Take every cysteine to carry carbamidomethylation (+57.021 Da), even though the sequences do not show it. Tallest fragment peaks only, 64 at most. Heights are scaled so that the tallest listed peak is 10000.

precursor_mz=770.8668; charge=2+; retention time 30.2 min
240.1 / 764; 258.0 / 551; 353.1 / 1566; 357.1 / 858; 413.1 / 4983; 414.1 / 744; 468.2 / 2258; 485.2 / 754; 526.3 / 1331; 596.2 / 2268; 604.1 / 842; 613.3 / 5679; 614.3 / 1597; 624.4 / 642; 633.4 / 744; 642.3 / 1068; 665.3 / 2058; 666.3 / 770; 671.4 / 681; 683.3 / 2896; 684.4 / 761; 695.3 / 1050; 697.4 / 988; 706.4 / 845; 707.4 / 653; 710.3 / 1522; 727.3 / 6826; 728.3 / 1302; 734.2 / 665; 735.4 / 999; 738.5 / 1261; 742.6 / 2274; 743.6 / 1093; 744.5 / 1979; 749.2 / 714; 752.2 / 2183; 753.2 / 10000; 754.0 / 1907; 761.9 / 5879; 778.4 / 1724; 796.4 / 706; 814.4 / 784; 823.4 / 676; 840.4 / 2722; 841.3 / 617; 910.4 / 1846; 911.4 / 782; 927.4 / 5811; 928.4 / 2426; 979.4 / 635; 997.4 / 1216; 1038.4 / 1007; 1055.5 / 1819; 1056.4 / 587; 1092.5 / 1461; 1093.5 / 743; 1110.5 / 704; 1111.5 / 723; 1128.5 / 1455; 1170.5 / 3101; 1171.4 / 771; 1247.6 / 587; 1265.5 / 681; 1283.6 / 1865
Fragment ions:
m/z 413.1: y3
m/z 526.3: y4
m/z 613.3: y5
m/z 727.3: y6
m/z 840.4: y7
m/z 927.4: y8
m/z 1055.5: y9
m/z 1170.5: y10
m/z 1283.6: y11
m/z 642.3: y11²⁺
m/z 706.4: y12²⁺
m/z 614.3: b5
m/z 814.4: b7
m/z 1128.5: b10
m/z 710.3: y6-NH3
m/z 823.4: y7-NH3
m/z 1038.4: y9-NH3
m/z 240.1: b2-H2O
m/z 353.1: b3-H2O
m/z 468.2: b4-H2O
m/z 683.3: b6-H2O
m/z 796.4: b7-H2O
m/z 997.4: b9-H2O
m/z 1110.5: b10-H2O
m/z 1111.5: b10-NH3
m/z 1247.6: b11-H2O
m/z 596.2: b5-H2O or y5-NH3
m/z 697.4: b12²⁺ or y12-H2O²⁺
m/z 910.4: b8-H2O or y8-NH3
m/z 761.9: precursor-H2O²⁺
m/z 414.1: y3 iso1
m/z 728.3: y6 iso1
m/z 841.3: y7 iso1
m/z 1056.4: y9 iso1
m/z 1171.4: y10 iso1
First choice: EQLDQSLNSLHQE
How sure: 99%
Formula: C63H101N19O26 | Cleavages seen: 10 of 12 | Measured neutral mass: 1539.719 Da | Stretches of unproven order: H11-E13

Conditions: Conditions of this sample: run type: standard; material: synthetic tryptic peptide pool. Acquisition details: instrument Orbitrap Fusion ETD, fragmentation CID. The fragment scans are low resolution (about ±0.5 m/z). Sample: chemically synthesised peptides.